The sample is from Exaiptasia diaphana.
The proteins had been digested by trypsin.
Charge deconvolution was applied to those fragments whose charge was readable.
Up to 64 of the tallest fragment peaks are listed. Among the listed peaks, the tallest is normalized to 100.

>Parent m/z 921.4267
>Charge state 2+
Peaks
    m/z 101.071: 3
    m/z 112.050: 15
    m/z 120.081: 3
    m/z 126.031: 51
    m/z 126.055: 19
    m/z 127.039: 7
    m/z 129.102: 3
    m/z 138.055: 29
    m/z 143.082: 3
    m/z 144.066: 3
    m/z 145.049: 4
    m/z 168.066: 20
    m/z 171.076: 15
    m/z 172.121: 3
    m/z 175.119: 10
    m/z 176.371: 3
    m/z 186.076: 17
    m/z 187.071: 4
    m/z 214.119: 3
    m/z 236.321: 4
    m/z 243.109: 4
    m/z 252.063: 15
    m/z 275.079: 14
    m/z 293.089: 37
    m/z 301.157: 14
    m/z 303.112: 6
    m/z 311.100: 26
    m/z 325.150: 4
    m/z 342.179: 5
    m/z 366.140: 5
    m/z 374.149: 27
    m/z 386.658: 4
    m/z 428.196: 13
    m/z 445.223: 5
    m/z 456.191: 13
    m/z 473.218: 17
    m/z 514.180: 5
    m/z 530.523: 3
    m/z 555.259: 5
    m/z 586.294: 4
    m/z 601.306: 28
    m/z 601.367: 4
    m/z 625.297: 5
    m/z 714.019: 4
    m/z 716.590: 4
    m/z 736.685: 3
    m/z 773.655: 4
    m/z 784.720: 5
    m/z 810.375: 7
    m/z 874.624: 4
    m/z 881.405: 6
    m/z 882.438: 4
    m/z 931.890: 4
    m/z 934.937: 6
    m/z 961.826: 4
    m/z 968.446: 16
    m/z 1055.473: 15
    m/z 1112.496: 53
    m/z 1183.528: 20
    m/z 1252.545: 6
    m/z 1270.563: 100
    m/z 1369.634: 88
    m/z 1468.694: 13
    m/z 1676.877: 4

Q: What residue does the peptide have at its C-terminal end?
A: R = arginine.

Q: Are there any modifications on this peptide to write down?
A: Modifications to report: none.

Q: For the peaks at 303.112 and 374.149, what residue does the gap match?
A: Gap 71.037: alanine (A), residue mass 71.037.

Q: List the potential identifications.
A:
  MGNAVVSAGSSAGQSFSER 99%

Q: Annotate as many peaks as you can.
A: y1 at 175.119; y5 at 625.297; y7 at 810.375; y8 at 881.405; y9 at 968.446; y10 at 1055.473; y11 at 1112.496; y12 at 1183.528; y13 at 1270.563; y14 at 1369.634; y15 at 1468.694; b3 at 303.112; b4 at 374.149; b5 at 473.218; y13-H2O at 1252.545; b5-NH3 at 456.191; b6-NH3 at 555.259; a5 at 445.223; internal GNA at 243.109; internal GNAV at 342.179; imm Q at 101.071; imm F at 120.081

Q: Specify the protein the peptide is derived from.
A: Uncharacterized protein (A0A913XD70), residues 279 to 297.

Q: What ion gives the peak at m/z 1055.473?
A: Ion y10 is the peak at m/z 1055.473: the last 10 residues (SSAGQSFSER), charge 1+.

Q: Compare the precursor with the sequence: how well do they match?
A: A theoretical m/z of 921.4260 puts the error at +0.8 ppm.